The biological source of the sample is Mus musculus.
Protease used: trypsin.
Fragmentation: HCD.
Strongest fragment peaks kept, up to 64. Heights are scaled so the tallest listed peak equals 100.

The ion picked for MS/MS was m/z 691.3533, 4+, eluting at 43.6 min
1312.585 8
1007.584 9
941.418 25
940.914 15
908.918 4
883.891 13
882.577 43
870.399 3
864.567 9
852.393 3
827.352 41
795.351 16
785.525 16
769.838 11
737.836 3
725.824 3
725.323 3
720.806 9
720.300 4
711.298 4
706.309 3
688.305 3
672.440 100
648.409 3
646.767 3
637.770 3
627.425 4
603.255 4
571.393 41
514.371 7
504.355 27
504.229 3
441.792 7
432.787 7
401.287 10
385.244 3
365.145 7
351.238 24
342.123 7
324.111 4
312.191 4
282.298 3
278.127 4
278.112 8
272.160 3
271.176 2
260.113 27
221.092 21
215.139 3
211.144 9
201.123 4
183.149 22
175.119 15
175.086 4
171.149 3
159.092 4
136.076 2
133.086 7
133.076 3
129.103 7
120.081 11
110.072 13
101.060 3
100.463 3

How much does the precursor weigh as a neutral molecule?
2761.384 Da, the result of (m/z minus 1.00728) times 4.

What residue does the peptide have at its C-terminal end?
Residue: arginine (R).

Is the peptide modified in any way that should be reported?
Yes. To report: oxidation on M2.

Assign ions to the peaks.
175.119: y1 +R | 401.287: y3 +IL | 514.371: y4 +I | 571.393: y5 +G | 672.440: y6 +T | 785.525: y7 +L | 882.577: y8 +P | 441.792: y8++ | 342.123: b3 +GM[+15.9949]H | 603.255: b10++ | 646.767: b11++ +S | 720.300: b12++ +F | 769.838: b13++ +V | 827.352: b14++ +D | 883.891: b15++ +I | 940.914: b16++ +N | 271.176: y2-NH3 | 864.567: y8-H2O | 432.787: y8-H2O++ | 278.127: b3-CH4SO | 324.111: b3-H2O | 637.770: b11-H2O++ | 711.298: b12-H2O++ | 183.149: internal PL-CO | 211.144: internal PL | 215.139: internal LT | 272.160: internal LTG | 312.191: internal PLT | 385.244: internal LTGI | 110.072: imm(H) | 120.081: imm(F) | 941.418: b16++ isotope

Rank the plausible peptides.
- GM[+15.9949]HPNKEEHESFVDINPLTGIILR (high, 99%)